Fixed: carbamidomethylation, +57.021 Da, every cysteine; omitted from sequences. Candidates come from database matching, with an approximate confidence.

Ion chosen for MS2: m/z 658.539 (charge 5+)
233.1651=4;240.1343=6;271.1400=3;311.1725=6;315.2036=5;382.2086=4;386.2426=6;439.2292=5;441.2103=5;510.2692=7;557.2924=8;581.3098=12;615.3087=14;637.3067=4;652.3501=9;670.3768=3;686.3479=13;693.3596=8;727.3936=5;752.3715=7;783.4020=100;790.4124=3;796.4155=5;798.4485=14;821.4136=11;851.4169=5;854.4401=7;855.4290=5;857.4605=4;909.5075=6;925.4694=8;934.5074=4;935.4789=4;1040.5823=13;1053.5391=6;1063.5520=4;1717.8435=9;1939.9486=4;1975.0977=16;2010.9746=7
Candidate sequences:
- ALASVDIGSLICNVGAGGGAAPAAAAGAAAPAGGDAPAK 90%
Modified residues: only the fixed ones | Molecular formula: C139H230N42O48S | Theoretical neutral mass: 3287.6568 Da | Intensity explained: 60% | Cleavages seen: 12 of 38 | Protein's organism: Danio rerio | Residues whose order the peaks leave open: A1-D6, S9-I11, C12-A26, G27-A28, G33-D35, P37-K39
Matched peaks: 315.20 (y(3)+ +PAK), 386.24 (y(4)+ +A), 615.31 (y(7)+ +GGD), 686.35 (y(8)+ +A), 783.40 (y(9)+ +P), 854.44 (y(10)+ +A), 925.47 (y(11)+ +A), 1053.54 (y(13)+ +GA), 557.29 (b(6)+), 670.38 (b(7)+ +I), 727.39 (b(8)+ +G), 1040.58 (b(11)+ +SLI), 796.42 (b(9)-H2O+), 909.51 (b(10)-H2O+), 240.13 (AAP internal), 271.14 (NVG internal), 311.17 (AAPA internal), 382.21 (PAAAA internal), 439.23 (PAAAAG internal)

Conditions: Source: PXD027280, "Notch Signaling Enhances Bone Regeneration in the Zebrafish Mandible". The material is from Danio rerio. The study asks how Notch signaling affects bone regeneration after mandibular injury in zebrafish, using pharmacological Notch inhibition and conditional transgenic Notch stimulation. Proteomics of the regenerating mandible tissue was used to examine how Notch shapes the metabolic landscape of the callus. Conditions of this sample: material: regenerating mandible tissue. The digestion used trypsin. Recorded on Q Exactive HF. Note that fragments of known charge are reported as if singly charged.